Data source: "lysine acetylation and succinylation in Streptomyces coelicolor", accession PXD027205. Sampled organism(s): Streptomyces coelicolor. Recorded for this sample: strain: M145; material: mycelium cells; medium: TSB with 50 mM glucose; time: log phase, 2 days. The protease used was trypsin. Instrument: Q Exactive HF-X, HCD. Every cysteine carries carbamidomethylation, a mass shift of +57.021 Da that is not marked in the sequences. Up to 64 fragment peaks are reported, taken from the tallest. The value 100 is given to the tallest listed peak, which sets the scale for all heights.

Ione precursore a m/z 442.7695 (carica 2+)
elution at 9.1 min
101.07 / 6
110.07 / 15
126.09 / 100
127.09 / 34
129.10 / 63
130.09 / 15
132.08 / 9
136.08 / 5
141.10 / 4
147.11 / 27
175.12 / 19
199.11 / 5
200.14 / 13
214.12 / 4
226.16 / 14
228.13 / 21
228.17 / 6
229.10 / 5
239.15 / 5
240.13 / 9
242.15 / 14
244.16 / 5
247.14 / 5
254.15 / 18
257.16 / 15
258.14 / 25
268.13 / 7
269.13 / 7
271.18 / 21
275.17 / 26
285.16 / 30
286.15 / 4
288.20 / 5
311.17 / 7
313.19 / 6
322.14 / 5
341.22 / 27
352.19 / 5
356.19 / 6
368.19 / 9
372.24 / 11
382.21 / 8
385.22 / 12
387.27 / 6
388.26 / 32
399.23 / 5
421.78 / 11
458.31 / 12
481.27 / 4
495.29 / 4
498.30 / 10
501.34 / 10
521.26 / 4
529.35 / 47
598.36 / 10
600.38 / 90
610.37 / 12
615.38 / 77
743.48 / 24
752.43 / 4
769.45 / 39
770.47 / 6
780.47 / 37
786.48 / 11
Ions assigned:
- Imm-K(ac)-NH3, 126.09
- y6, 600.38
- y5, 529.35
- b2, 285.16
- y2-NH3, 271.18
- y1, 175.12
- a2, 257.16
- internal-AAV, 242.15
- y4, 458.31
- b2-NH3, 268.13
- b3, 356.19
- y3, 387.27
- internal-K[+42.0106]AA, 313.19
- y2, 288.20
- b4^2, 214.12
Best hit: NK[+42.0106]AAAVLR (confidence 99%)
Modified residues: acetylation on K2
Formula: C38H69N13O11
Bond coverage: 6 of 7
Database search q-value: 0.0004
From protein: Anthranilate synthase component 1 (trpE, Q9S2U2)
Residues: 485-492
Protein's organism: Streptomyces coelicolor
Stretches of unproven order: N1-K2